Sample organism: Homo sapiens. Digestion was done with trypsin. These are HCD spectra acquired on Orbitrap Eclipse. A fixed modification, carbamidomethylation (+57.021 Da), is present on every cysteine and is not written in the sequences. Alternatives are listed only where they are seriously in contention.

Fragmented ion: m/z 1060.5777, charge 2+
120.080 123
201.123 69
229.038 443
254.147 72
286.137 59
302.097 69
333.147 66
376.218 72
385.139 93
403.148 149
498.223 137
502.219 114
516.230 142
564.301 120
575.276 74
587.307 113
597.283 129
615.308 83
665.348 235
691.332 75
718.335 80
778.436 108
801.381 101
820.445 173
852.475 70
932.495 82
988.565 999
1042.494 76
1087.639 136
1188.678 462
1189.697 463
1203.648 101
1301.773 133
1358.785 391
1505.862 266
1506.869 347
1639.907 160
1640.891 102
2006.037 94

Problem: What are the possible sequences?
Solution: LTGEDVFGITVPLITSTTGAK (99%)

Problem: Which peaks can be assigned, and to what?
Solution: imm F 120.080, y2-NH3 201.123, b3-H2O 254.147, int(GED) 302.097, y4 376.218, int(TGED) 403.148, b5-H2O 498.223, b5 516.230, y6 564.301, a6 587.307, b6-H2O 597.283, b6 615.308, y7 665.348, y8 778.436, b8-H2O 801.381, y10 988.565, y11 1087.639, y12 1188.678, y13 1301.773, y14 1358.785, y15 1505.862, y15 13C 1506.869

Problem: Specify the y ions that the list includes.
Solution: y4, y6, y7, y8, y10, y11, y12, y13, y14 and y15.

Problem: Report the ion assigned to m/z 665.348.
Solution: That peak, m/z 665.348, is y7: the last 7 residues (TSTTGAK), charge 1+.

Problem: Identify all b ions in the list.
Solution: b5 and b6.